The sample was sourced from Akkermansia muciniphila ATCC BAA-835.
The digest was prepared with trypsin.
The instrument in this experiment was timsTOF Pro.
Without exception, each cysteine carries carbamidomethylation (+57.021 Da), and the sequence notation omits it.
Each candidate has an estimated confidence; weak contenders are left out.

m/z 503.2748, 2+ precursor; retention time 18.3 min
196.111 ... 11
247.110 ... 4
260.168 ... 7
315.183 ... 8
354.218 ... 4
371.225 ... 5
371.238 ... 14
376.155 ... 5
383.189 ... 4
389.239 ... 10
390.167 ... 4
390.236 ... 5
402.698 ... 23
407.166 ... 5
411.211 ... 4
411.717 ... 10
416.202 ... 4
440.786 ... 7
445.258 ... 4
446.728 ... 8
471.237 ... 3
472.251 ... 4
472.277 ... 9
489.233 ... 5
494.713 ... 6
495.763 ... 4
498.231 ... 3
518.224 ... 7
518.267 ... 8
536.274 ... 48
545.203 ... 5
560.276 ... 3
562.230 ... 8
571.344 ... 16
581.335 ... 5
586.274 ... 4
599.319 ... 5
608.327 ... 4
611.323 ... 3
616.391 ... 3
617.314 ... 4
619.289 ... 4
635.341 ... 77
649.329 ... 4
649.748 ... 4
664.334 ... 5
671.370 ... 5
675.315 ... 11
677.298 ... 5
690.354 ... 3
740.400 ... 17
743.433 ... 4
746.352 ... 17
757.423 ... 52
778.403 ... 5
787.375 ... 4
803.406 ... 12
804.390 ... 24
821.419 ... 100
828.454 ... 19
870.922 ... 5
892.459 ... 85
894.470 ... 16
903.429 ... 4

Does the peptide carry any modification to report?
Yes; oxidation on M5.

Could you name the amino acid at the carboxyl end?
K (lysine).

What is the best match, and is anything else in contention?
LAWVM(+15.99)ELK
Reliability: 99%

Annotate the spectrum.
y3 389.239
y4 536.274
y5 635.341
y6 821.419
y6++ 411.211
y7 892.459
y7++ 446.728
b5 617.314
b6 746.352
y3-H2O 371.225
y4-CH4SO 472.277
y4-H2O 518.267
y5-CH4SO 571.344
y6-CH4SO 757.423
y6-H2O 803.406
y6-NH3 804.390
y6-NH3++ 402.698
y7-CH4SO 828.454
int VM(+15.99) 247.110
int VM(+15.99)E 376.155
int M(+15.99)EL 390.167
int VM(+15.99)EL 489.233
int WVM(+15.99)E 562.230

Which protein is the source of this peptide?
Glutamate dehydrogenase (Amuc_2051, B2UP90), residues 278 to 285.

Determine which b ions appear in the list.
b5 and b6.

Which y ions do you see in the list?
y3, y4, y5, y6 and y7.

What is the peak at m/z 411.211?
The peak at m/z 411.211 comes from y6++, that is, the last 6 residues (WVMELK), charge 2+.